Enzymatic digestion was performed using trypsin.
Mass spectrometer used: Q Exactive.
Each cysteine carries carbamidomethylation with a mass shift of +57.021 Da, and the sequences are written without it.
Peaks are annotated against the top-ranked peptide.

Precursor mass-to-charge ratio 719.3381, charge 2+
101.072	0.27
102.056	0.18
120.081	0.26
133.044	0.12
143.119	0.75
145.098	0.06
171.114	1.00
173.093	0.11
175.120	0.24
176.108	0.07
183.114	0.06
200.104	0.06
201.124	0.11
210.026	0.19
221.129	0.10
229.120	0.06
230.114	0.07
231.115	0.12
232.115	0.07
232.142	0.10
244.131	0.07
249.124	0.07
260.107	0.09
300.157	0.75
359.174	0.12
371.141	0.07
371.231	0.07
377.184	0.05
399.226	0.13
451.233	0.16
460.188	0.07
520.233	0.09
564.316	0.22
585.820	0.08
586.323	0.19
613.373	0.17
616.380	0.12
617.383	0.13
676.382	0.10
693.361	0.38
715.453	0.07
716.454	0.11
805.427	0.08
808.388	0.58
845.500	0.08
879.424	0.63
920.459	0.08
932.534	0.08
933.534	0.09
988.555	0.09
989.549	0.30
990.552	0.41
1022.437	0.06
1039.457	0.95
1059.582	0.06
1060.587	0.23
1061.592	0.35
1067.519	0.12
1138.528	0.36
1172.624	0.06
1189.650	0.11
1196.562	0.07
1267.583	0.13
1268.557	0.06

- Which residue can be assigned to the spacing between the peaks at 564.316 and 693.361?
  They sit 129.045 apart, and that matches glutamate (E) (residue mass 129.043).

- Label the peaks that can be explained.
  175.120: y1 +R | 451.233: y3 +FE | 564.316: y4 +I | 693.361: y5 +E | 808.388: y6 +N(+0.98) | 879.424: y7 +A | 1039.457: y8 +C | 520.233: y8 2+ | 1138.528: y9 +V | 171.114: b2 +GL | 300.157: b3 +E | 399.226: b4 +V | 1022.437: y8-NH3 | 143.119: a2 | 371.231: a4 | 201.124: internal-EV-CO | 229.120: internal-EV | 260.107: internal-VC | 460.188: internal-EVCA | 102.056: Imm-E | 120.081: Imm-F | 133.044: Imm-C(cam)

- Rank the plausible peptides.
  1. GLEVCAN(+0.98)EIFER - 99%

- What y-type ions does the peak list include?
  y1, y3, y4, y5, y6, y7, y8 and y9.

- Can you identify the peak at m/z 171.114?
  It is b2 at m/z 171.114: the first 2 residues (GL), charge 1+.